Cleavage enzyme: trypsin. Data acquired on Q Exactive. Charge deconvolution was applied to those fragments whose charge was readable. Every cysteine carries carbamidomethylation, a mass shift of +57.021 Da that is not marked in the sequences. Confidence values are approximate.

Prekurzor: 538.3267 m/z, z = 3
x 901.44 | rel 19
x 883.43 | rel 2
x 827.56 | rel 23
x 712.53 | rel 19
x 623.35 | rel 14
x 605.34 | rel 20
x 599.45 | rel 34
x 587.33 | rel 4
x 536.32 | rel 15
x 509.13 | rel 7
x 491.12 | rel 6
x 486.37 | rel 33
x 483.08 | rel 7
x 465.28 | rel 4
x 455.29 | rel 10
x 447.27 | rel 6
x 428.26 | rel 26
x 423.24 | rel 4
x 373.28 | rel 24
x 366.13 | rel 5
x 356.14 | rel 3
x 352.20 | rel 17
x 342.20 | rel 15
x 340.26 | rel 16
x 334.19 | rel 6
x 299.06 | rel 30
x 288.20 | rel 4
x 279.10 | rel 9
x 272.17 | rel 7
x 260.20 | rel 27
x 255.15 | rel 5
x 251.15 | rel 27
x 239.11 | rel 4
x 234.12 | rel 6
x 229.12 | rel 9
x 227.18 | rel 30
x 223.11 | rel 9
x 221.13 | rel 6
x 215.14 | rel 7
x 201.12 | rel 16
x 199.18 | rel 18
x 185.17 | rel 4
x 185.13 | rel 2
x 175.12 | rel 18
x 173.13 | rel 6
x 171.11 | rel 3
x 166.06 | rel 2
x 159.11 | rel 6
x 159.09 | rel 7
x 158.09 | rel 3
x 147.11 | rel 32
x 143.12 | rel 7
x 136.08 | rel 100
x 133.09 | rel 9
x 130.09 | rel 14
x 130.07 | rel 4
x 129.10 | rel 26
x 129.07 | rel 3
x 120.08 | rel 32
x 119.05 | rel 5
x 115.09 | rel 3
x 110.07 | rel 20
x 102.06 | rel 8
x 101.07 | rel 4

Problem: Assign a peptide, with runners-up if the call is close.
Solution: LHTLASYDLLLLLK (99%)

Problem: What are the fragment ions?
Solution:
110.07: immonium H
129.10: y1-H2O
130.09: y1-NH3
136.08: immonium Y
147.11: y1
185.13: internal-LA
199.18: internal-LL-CO
201.12: internal-DL-CO
215.14: internal-TL
227.18: internal-LL
229.12: internal-DL
239.11: internal-HT
251.15: b2
260.20: y2
279.10: internal-YD
334.19: b3-H2O
340.26: internal-LLL
342.20: internal-DLL
352.20: b3
366.13: internal-SYD
373.28: y3
423.24: internal-HTLA
447.27: b4-H2O
455.29: internal-DLLL
465.28: b4
486.37: y4
536.32: b5
599.45: y5
605.34: b6-H2O
623.35: b6
712.53: y6
827.56: y7
883.43: b8-H2O
901.44: b8

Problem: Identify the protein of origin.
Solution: Multidrug resistance protein E (Tb04.3I12.980, Q583D4), residues 1699 to 1712.

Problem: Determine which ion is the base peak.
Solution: Ion: immonium Y. m/z: 136.08. Corresponds to the immonium ion of tyrosine.

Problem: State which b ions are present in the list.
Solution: b2, b3, b4, b5, b6 and b8.

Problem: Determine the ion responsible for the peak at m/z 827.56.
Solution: Peak m/z 827.56 -> y7: the last 7 residues (DLLLLLK), charge 1+.